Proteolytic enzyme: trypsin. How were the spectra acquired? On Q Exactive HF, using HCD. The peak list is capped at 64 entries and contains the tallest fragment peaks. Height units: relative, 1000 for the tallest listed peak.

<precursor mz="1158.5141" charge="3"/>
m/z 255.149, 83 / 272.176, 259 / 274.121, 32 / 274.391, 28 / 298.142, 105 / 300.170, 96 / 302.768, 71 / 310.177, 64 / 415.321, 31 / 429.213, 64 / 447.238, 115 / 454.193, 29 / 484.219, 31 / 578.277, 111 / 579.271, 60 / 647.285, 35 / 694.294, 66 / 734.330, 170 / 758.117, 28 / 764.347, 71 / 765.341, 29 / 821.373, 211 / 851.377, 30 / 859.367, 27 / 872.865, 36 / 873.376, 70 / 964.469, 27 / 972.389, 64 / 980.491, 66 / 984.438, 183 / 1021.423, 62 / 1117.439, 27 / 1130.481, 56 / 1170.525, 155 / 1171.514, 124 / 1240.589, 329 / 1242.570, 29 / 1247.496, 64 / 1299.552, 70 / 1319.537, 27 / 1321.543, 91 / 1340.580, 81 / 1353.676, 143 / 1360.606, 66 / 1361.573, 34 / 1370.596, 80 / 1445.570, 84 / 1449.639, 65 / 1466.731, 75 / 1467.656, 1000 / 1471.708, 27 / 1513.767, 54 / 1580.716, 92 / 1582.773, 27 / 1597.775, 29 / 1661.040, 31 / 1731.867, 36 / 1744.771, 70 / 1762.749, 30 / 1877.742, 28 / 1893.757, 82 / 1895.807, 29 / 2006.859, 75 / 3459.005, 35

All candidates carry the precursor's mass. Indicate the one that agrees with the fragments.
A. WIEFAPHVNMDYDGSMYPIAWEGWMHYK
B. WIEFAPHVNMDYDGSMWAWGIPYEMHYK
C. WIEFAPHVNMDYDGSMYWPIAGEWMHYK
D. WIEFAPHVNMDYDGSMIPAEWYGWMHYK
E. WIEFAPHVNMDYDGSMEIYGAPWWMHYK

Final answer: D, WIEFAPHVNMDYDGSMIPAEWYGWMHYK. Per candidate, the matched b and y ions number 13 for A, 12 for B, 12 for C, 20 for D and 12 for E.

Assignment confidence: 99%
What each peak is: y11 at 1467.656, a2 at 272.176, y6 at 821.373, y7 at 984.438, y11(2+) at 734.330, y8 at 1170.525, y3 at 447.238, y4 at 578.277, b2 at 300.170, y12 at 1580.716, b16 at 1893.757, y10 at 1370.596, b17 at 2006.859, y5 at 764.347, y9 at 1299.552, b15-H2O at 1744.771, b15-NH3(2+) at 873.376, internal PHVNMD at 694.294, b8 at 980.491, y24(2+) at 1449.639, b3 at 429.213, y20(2+) at 1247.496, y2 at 310.177, internal PHVNM at 579.271, b15-H2O(2+) at 872.865, internal PAEWY at 647.285, y7-NH3(2+) at 484.219, b15 at 1762.749